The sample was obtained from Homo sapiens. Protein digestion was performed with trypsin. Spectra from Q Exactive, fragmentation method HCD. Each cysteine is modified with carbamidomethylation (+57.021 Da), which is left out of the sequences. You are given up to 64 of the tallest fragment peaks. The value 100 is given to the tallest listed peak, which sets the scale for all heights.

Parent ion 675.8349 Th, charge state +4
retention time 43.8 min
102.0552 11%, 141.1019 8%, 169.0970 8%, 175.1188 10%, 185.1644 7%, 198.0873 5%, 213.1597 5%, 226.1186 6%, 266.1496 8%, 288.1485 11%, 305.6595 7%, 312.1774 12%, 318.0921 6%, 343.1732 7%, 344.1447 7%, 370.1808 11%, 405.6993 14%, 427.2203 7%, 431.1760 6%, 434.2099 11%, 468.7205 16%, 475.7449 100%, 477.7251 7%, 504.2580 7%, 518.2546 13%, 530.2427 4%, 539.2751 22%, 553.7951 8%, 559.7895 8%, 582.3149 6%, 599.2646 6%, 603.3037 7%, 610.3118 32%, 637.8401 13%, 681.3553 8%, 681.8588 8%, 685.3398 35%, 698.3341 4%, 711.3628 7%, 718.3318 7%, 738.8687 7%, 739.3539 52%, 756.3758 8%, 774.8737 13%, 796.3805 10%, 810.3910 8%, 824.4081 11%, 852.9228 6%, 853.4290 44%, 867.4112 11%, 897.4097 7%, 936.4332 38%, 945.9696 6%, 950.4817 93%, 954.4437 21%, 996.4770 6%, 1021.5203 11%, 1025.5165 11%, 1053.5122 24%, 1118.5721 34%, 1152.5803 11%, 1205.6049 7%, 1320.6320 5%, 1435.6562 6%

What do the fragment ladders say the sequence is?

The precursor ion at m/z 675.8349 carries charge 4+, so its neutral mass is 2699.310 Da.

Reading from the C-terminal end, the y series starts at water plus a proton (19.018):
y1 175.1188: +156.1010 = R
y2 312.1774: +137.0586 = H
y? 685.3398: +373.1624 = a stretch of undetermined residues
y? 756.3758: +71.0360 = A
y? 853.4290: +97.0532 = P
y? 950.4817: +97.0527 = P
y? 1021.5203: +71.0386 = A
y? 1118.5721: +97.0518 = P
y? 1205.6049: +87.0328 = S
y? 1320.6320: +115.0271 = D
y? 1435.6562: +115.0242 = D
Taking the last y ion from MH+ leaves 1264.66 = a stretch of undetermined residues

b ions in order from the N-terminus, measured from a proton (1.007):
b2 288.1485: +287.1412 = maybe M + R, or T + W; order not shown
b? 539.2751: +251.1266 = a stretch of undetermined residues
b? 610.3118: +71.0367 = A
b? 739.3539: +129.0421 = E
b? 810.3910: +71.0371 = A
b? 867.4112: +57.0202 = G
b? 954.4437: +87.0325 = S
b? 1053.5122: +99.0685 = V
b? 1152.5803: +99.0681 = V

Given the precursor mass, the b ion at 1152.5803 and the y ion at 1435.6562 break bonds that are 113.09 apart: L/I

What the steps support is [gap 287.1412][gap 251.1266]AEAGSVVLDDSPAPPA[gap 373.1624]HR; they leave the rest open. I and L are not distinguished.

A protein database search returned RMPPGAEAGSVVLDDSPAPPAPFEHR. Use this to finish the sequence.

RM weighs 287.142, for the gap of 287.1412.
PPG weighs 251.127, for the gap of 251.1266.
PFE weighs 373.164, for the gap of 373.1624.
Whole peptide: calculated 2699.313 Da, measured 2699.310.

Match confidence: 0.99
Fragment annotation: 175.12 = y1 +R | 312.18 = y2 +H | 685.34 = y5 +PFE | 343.17 = y5²⁺ | 756.38 = y6 +A | 853.43 = y7 +P | 427.22 = y7²⁺ | 950.48 = y8 +P | 475.74 = y8²⁺ | 1021.52 = y9 +A | 1118.57 = y10 +P | 559.79 = y10²⁺ | 1205.60 = y11 +S | 603.30 = y11²⁺ | 1320.63 = y12 +D | 1435.66 = y13 +D | 718.33 = y13²⁺ | 774.87 = y14²⁺ +L | 824.41 = y15²⁺ +V | 945.97 = y18²⁺ +GSV | 288.15 = b2 +RM | 539.28 = b5 +PPG | 610.31 = b6 +A | 305.66 = b6²⁺ | 739.35 = b7 +E | 370.18 = b7²⁺ | 810.39 = b8 +A | 405.70 = b8²⁺ | 867.41 = b9 +G | 434.21 = b9²⁺ | 954.44 = b10 +S | 477.73 = b10²⁺ | 1053.51 = b11 +V | 1152.58 = b12 +V | 936.43 = b10-H2O | 468.72 = b10-H2O²⁺ | 518.25 = b11-H2O²⁺ | 582.31 = a6 | 711.36 = a7 | 1025.52 = a11 | 141.10 = int(PA-CO) | 169.10 = int(PA) | 185.16 = int(VL-CO) | 213.16 = int(VL) | 226.12 = int(PGA) | 266.15 = int(PAP) | 318.09 = int(DDS) | 344.14 = int(LDD) | 431.18 = int(LDDS) | 102.06 = imm. E